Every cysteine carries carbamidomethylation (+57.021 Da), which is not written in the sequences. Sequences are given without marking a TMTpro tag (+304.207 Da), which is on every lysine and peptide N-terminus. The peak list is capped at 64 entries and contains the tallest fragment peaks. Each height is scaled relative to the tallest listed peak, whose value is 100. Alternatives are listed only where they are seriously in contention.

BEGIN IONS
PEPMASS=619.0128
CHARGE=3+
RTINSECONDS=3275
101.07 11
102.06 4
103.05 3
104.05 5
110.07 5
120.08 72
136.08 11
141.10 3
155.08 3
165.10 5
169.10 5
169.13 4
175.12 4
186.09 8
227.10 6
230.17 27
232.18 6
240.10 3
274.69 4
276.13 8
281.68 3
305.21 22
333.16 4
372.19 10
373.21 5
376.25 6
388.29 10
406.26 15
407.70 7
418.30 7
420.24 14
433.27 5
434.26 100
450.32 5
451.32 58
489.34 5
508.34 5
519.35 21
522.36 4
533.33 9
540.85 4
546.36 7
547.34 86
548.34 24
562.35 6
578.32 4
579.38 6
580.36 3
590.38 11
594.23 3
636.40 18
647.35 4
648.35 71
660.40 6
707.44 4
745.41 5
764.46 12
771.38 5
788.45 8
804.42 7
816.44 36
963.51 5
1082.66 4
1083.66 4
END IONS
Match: DLDPAFQGAGQK (99%)
Modifications: only the fixed ones
Elemental formula: C70[13C]14H133N17[15N]4O25
Precursor mass error: +1.8 ppm
Bonds covered: 11 of 11
Order taken from the database: none
Peak assignments: 101.07 immonium Q, 120.08 immonium F, 186.09 int(GAG), 281.68 y2-NH3++, 305.21 intact tag, 333.16 int(FQG), 420.24 b1+, 451.32 y1+, 533.33 b2+, 562.35 y2-NH3+, 579.38 y2+, 636.40 y3+, 648.35 b3+, 707.44 y4+, 745.41 b4+, 764.46 y5+, 788.45 a5+, 816.44 b5+, 963.51 b6+

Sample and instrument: This sample is of Arabidopsis thaliana origin. Proteins were proteolysed with trypsin. Acquisition details: instrument Q Exactive HF, fragmentation HCD.